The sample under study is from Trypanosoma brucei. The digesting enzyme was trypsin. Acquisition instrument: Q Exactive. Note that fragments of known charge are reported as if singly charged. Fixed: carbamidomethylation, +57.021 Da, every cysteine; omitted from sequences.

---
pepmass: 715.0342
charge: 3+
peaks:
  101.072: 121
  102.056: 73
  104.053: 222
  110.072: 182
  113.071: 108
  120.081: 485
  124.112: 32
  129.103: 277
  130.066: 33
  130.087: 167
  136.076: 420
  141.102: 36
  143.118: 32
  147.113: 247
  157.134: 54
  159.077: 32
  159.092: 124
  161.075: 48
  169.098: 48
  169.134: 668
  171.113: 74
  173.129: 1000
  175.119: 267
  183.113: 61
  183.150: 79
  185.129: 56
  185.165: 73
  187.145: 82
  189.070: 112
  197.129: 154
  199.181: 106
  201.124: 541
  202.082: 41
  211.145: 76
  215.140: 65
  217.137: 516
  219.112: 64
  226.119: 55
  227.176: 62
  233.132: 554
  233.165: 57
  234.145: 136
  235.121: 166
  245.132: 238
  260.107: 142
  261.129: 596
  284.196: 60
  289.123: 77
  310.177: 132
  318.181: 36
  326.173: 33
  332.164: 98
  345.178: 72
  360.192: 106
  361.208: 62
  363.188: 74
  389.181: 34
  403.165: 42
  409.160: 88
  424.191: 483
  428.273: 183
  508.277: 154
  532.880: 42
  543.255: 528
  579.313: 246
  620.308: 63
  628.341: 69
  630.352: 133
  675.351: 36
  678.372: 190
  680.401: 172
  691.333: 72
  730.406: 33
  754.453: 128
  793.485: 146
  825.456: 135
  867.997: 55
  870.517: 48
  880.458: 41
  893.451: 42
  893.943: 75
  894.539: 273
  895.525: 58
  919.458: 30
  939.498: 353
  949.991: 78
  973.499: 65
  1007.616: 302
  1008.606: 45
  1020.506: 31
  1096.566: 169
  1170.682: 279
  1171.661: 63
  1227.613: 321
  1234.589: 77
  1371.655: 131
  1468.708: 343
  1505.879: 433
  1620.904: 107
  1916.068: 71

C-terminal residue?
K, lysine.

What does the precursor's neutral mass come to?
M = (m/z − 1.00728) × 3 = 2142.081 Da.

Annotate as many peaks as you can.
y1	147.113
y2	234.145
y3	363.188
y8	919.458
y9	1020.506
y11	1234.589
y12	1371.655
y13	1468.708
y16^2	893.451
y17^2	949.991
b2	245.132
y1-H2O	129.103
y1-NH3	130.087
y3-H2O	345.178
a2	217.137
imm(E)	102.056
imm(M)	104.053
imm(H)	110.072
imm(F)	120.081
imm(W)	159.092

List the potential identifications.
LMIGLFPHDVTGWEAIESK
Conf.: secure

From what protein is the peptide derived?
GTPase activating protein, putative (Tb06.4F7.180, Q586B0), residues 146 to 164.